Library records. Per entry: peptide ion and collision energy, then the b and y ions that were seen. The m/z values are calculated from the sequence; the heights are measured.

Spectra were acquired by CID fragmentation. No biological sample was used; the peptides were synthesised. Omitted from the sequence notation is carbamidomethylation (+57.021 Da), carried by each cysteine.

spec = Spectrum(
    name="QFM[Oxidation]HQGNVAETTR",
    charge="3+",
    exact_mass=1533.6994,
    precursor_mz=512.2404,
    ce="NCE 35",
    msms=[
    (175.119,1,"y1"),
    (276.167,3,"y2"),
    (280.618,4,"b4++"),
    (289.151,4,"y5++"),
    (338.685,3,"y6++"),
    (377.214,20,"y3"),
    (395.706,1,"y7++"),
    (424.217,1,"y8++"),
    (430.179,14,"b7++"),
    (479.714,55,"b8++"),
    (488.246,16,"y9++"),
    (506.257,66,"y4"),
    (556.776,6,"y10++"),
    (560.229,2,"b4"),
    (577.294,100,"y5"),
    (579.753,7,"b10++"),
    (630.294,11,"y11++"),
    (676.362,17,"y6"),
    (703.828,3,"y12++"),
    (790.405,4,"y7"),
    (847.427,6,"y8"),
    (859.352,2,"b7")
]
)

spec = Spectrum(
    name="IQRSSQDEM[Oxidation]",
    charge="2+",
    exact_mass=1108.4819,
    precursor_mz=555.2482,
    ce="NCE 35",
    msms=[
    (166.053,17,"y1"),
    (242.150,12,"b2"),
    (295.096,9,"y2"),
    (398.251,22,"b3"),
    (408.204,6,"b7++"),
    (410.123,29,"y3"),
    (472.725,29,"b8++"),
    (485.283,6,"b4"),
    (538.181,100,"y4"),
    (572.315,23,"b5"),
    (625.213,8,"y5"),
    (700.374,26,"b6"),
    (712.245,15,"y6"),
    (815.401,31,"b7"),
    (868.346,31,"y7"),
    (944.443,95,"b8")
]
)

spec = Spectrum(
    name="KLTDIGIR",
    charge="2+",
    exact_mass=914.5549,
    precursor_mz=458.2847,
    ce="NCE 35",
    msms=[
    (175.119,10,"y1"),
    (242.186,12,"b2"),
    (288.203,1,"y2"),
    (343.234,3,"b3"),
    (345.224,15,"y3"),
    (571.345,4,"b5"),
    (573.336,16,"y5"),
    (674.383,100,"y6"),
    (741.451,6,"b7"),
    (787.467,88,"y7")
]
)

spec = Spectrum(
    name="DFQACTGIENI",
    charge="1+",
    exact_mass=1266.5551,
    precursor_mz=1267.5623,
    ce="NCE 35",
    msms=[
    (391.161,1,"b3"),
    (462.198,4,"b4"),
    (545.293,1,"y5"),
    (622.229,6,"b5"),
    (646.341,17,"y6"),
    (723.277,13,"b6"),
    (780.298,14,"b7"),
    (806.371,27,"y7"),
    (877.408,22,"y8"),
    (893.382,100,"b8"),
    (1005.467,24,"y9"),
    (1022.425,79,"b9"),
    (1136.468,46,"b10"),
    (1152.535,4,"y10")
]
)